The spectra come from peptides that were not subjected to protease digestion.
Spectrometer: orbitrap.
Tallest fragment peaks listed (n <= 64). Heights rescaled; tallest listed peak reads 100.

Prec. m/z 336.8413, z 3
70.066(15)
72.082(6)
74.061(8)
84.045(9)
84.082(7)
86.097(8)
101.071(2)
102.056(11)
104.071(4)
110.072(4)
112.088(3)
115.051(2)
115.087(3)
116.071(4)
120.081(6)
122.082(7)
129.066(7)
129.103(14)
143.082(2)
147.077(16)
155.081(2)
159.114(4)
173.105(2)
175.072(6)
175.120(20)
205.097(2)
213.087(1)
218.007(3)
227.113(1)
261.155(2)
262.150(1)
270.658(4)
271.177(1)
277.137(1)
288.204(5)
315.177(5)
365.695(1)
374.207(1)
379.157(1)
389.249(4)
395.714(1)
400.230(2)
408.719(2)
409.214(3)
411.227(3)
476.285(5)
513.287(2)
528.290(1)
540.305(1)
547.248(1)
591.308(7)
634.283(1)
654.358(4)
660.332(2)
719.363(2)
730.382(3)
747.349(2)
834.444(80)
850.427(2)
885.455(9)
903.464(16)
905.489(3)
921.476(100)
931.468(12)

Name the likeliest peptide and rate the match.
SSSRDSTLR
Confidence in the match: almost certain

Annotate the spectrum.
921.48: y_8+
834.44: y_7+
175.12: y_1+
903.46: y_8-H2O+
147.08: a_2+
86.10: immonium L/I
74.06: immonium T
591.31: y_5+
175.07: b_2+
288.20: y_2+
476.29: y_4+
389.25: y_3+
112.09: immonium R-NH3
409.21: y_7-NH3++
730.38: y_6-NH3+
408.72: y_7-H2O++
365.70: y_6-NH3++
374.21: y_6++
271.18: y_2-NH3+

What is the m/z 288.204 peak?
What appears at m/z 288.204 is y_2+, namely the last 2 residues (LR), charge 1+.